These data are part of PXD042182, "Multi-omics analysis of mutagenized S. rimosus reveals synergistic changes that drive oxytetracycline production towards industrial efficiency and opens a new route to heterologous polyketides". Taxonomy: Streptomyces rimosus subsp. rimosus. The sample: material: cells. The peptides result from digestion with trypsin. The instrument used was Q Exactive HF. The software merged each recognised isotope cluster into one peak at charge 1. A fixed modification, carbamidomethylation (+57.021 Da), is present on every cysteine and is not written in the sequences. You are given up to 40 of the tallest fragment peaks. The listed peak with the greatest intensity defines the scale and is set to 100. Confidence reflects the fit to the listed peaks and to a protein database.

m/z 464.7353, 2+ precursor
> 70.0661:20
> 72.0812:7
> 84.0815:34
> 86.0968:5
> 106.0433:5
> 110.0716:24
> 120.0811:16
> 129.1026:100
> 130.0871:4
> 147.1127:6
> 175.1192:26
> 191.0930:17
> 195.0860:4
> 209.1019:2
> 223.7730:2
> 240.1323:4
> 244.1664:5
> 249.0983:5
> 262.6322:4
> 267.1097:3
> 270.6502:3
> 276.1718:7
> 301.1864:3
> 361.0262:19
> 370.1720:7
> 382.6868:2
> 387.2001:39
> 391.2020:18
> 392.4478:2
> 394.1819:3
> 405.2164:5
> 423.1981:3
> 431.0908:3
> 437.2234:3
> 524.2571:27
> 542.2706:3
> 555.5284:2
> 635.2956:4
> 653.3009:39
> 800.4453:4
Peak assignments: y1 = 175.1192 | y3 = 387.2001 | y4 = 524.2571 | y4++ = 262.6322 | y5 = 653.3009 | y6++ = 391.2020 | b2 = 276.1718 | b3 = 405.2164 | b4 = 542.2706 | y3-NH3 = 370.1720 | y5-H2O = 635.2956 | y6-NH3++ = 382.6868 | int(EH-H2O) = 249.0983 | int(EH) = 267.1097 | immonium P = 70.0661 | immonium K-NH3 = 84.0815 | immonium H = 110.0716 | immonium F = 120.0811
Ranking: {"FKEHPDR": "high"}
Mods: none | Elemental formula: C41H61N13O12 | Theoretical neutral mass: 927.4563 Da | Precursor mass error: -0.2 ppm | Share of listed intensity explained: 58% | Bonds covered: 5 of 6 | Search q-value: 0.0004 | Observed mass: 927.456 Da | Order not shown by the fragments: P5-D6